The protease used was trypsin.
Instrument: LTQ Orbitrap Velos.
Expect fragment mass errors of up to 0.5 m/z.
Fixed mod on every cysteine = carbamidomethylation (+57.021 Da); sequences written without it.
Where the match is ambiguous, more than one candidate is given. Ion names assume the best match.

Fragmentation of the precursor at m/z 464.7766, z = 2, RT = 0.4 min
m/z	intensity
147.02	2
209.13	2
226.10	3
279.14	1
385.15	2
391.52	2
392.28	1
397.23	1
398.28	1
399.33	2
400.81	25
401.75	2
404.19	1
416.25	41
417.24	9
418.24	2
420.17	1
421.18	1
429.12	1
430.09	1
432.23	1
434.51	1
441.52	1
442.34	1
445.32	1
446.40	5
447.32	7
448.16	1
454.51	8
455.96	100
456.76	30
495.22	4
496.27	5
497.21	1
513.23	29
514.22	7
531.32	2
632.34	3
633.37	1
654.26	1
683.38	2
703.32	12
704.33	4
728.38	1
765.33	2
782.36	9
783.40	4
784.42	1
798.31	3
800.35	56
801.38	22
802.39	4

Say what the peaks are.
416.25: y4 | 632.34: y6 +TD | 703.32: y7 +A | 800.35: y8 +P | 400.81: y8++ | 226.10: b2 +KP | 513.23: b5 +ATD | 782.36: b8 +LGV | 399.33: y4-NH3 | 495.22: b5-H2O | 496.27: b5-NH3 | 765.33: b8-NH3 | 455.96: p-H2O++ | 417.24: y4 iso1 | 497.21: b5-NH3 iso1 | 633.37: y6 iso1 | 704.33: y7 iso1 | 801.38: y8 iso1

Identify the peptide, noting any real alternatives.
KPATDLGVK, firm, 99%

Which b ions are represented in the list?
b2, b5 and b8.

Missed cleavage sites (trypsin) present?
No, none.